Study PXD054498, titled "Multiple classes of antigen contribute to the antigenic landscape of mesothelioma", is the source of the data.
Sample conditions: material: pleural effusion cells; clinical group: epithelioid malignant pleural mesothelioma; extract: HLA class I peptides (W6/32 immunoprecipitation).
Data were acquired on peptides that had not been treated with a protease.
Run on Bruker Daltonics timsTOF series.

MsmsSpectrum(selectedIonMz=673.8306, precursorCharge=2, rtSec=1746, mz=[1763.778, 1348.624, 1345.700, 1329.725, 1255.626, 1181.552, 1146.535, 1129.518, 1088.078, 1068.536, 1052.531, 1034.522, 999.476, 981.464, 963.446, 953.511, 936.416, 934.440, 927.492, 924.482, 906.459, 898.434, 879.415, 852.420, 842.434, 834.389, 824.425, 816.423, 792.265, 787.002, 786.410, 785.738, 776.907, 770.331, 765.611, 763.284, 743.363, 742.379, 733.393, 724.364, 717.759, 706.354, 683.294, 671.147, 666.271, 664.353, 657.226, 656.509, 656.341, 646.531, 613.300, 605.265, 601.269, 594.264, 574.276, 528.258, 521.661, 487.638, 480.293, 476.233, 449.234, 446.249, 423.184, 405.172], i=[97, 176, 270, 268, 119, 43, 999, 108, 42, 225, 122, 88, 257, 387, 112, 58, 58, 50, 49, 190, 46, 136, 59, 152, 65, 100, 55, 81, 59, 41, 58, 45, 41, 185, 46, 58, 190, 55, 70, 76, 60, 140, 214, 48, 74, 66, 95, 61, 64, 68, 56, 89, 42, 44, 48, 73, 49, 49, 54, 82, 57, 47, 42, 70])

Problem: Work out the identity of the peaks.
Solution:
423.18: y3 +QEF
683.29: y5 +PY
770.33: y6 +S
898.43: y7 +K
999.48: y8 +T
1146.54: y9 +F
449.23: b4
664.35: b6 +KS
924.48: b8 +PY
1052.53: b9 +Q
1181.55: b10 +E
405.17: y3-H2O
666.27: y5-NH3
981.46: y8-H2O
1129.52: y9-NH3
906.46: b8-H2O
1034.52: b9-H2O

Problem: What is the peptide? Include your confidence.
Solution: TVFTKSPYQEF
Chance of being right: 0.99
Other possibilities: none

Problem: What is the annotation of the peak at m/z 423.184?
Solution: Assignment for m/z 423.184: y3, i.e. the last 3 residues (QEF), charge 1+.

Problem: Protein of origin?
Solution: Small ribosomal subunit protein uS5 (RPS2, P15880), residues 259 to 269.